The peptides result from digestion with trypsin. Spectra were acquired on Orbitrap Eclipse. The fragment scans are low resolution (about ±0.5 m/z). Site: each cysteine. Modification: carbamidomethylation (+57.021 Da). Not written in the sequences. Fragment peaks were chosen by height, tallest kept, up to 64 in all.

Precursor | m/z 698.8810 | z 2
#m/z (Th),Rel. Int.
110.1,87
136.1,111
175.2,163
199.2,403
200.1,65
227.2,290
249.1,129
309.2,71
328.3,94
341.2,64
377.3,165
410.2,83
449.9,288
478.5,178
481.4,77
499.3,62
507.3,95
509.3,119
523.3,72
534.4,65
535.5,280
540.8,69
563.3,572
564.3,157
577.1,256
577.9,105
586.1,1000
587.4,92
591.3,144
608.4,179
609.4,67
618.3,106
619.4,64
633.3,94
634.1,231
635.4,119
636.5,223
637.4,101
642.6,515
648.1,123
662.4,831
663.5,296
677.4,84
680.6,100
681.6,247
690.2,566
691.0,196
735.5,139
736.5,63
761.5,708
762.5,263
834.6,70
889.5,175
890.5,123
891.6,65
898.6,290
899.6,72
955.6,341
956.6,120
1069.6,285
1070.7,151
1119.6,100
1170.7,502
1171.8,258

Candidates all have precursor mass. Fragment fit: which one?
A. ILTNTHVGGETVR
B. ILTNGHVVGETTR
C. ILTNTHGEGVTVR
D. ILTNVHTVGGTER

ILTNGHVVGETTR, choice B.

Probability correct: 99%
Ion assignments:
m/z 110.1: Imm-H
m/z 175.2: y(1)
m/z 199.2: a(2)
m/z 227.2: b(2)
m/z 328.3: b(3)
m/z 377.3: y(3)
m/z 449.9: y(8)^2+
m/z 478.5: y(9)^2+
m/z 481.4: b(5)-H2O
m/z 499.3: b(5)
m/z 535.5: y(10)^2+
m/z 563.3: y(5)
m/z 564.3: y(5) iso1
m/z 577.1: y(11)-H2O^2+
m/z 586.1: y(11)^2+
m/z 608.4: a(6)
m/z 636.5: b(6)
m/z 637.4: b(6) iso1
m/z 642.6: y(12)^2+
m/z 662.4: y(6)
m/z 663.5: y(6) iso1
m/z 690.2: parent-H2O^2+
m/z 735.5: b(7)
m/z 736.5: b(7) iso1
m/z 761.5: y(7)
m/z 762.5: y(7) iso1
m/z 834.6: b(8)
m/z 891.6: b(9)
m/z 898.6: y(8)
m/z 899.6: y(8) iso1
m/z 955.6: y(9)
m/z 956.6: y(9) iso1
m/z 1069.6: y(10)
m/z 1070.7: y(10) iso1
m/z 1170.7: y(11)
m/z 1171.8: y(11) iso1